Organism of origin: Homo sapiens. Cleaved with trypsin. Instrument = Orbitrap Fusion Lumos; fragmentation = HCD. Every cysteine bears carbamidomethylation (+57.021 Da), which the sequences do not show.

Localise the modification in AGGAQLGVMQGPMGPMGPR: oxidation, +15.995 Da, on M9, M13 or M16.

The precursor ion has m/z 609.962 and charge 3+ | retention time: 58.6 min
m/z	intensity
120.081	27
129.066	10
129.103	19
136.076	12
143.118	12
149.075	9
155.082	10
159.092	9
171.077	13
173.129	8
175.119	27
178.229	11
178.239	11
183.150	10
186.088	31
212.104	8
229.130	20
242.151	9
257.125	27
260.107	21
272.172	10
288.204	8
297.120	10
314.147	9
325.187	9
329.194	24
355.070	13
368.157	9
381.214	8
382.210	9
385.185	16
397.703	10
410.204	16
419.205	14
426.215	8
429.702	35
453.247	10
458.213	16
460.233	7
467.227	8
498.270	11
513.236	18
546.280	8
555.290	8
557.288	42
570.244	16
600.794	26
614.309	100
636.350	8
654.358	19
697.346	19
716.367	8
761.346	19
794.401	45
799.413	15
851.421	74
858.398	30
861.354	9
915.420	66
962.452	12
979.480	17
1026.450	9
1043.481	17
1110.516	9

The site is M13, and the peptide is written AGGAQLGVMQGPM[+15.9949]GPMGPR. Take y4 at 460.233, y5 at 557.288 and y6 at 614.309: this evidence fits M13 and not M16. M13 fits y8^2 at 429.702, y8 at 858.398 and y9 at 915.420; the alternative, M9, fails to.

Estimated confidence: firm, 99%
Labelled peaks:
y6: 614.309
y9-CH4SO: 851.421
y9: 915.420
y8-CH4SO: 794.401
y5: 557.288
y8^2: 429.702
b3: 186.088
y8: 858.398
y1: 175.119
b4: 257.125
y3: 329.194
int(MQ): 260.107
a4: 229.130
b8: 654.358
y7: 761.346
y7-CH4SO: 697.346
y10-CH4SO: 979.480
y10: 1043.481
b5: 385.185
y9^2: 458.213
b6: 498.270
b2: 129.066
int(GP): 155.082
y2: 272.172
y8-CH4SO^2: 397.703
int(GGAQ): 314.147
int(QL): 242.151
y11-CH4SO: 1110.516
y10-NH3: 1026.450
b5-NH3: 368.157
b8-H2O: 636.350
b7: 555.290
y9-CH4SO^2: 426.215
y4: 460.233